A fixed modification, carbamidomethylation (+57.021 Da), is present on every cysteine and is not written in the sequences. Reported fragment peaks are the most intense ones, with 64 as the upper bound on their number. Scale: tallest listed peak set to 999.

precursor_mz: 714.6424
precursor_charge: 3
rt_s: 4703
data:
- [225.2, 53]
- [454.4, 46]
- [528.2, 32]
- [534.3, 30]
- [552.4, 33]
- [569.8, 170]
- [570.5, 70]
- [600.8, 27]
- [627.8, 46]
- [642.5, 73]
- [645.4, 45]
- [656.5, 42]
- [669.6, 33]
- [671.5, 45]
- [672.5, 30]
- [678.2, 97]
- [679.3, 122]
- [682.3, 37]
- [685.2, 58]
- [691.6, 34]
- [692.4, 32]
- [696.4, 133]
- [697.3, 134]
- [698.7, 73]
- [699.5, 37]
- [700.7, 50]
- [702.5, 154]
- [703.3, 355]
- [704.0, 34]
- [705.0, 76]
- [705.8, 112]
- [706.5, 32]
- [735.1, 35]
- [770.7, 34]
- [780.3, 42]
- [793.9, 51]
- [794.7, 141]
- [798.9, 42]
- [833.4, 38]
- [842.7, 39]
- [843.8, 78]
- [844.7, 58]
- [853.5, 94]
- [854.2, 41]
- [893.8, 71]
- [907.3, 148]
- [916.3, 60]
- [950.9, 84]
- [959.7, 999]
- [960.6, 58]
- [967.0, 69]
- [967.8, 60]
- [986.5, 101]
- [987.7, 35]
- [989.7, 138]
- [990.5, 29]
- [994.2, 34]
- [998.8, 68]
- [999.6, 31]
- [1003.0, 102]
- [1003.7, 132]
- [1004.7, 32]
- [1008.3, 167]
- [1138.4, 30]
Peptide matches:
1. HSPDFSAFDACHNGASFFK (confident, 99%)
Error: -0.4 ppm | Bond coverage: 8 of 18 | Protein: Lanosterol synthase ERG7 (ERG7, P38604) | Residues: 67-85 | Residues the ladder does not order: P3-D4, F5-D9, H12-N13, G14-A15, S16-K19
Marked peaks: 225.2 is b2, 528.2 is y4, 534.3 is y9++, 569.8 is y10++, 656.5 is y6, 678.2 is b12-H2O++ or b12-NH3++, 853.5 is y15++, 907.3 is y8, 950.9 is y17-NH3++ or y17-H2O++, 959.7 is y17++, 986.5 is b9-H2O, 989.7 is b18-H2O++, 1003.0 is y18++, 1138.4 is y10

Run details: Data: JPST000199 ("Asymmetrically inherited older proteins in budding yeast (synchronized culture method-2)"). Species sampled: Saccharomyces cerevisiae. Sample conditions: run type: fraction series; material: daughter cells; time: one synchronized cell cycle from virgin G1 cells; fraction: 11. Proteolysis was carried out with trypsin. The measurements were made on LTQ Orbitrap. MS2 resolution: low (0.5 m/z tolerance).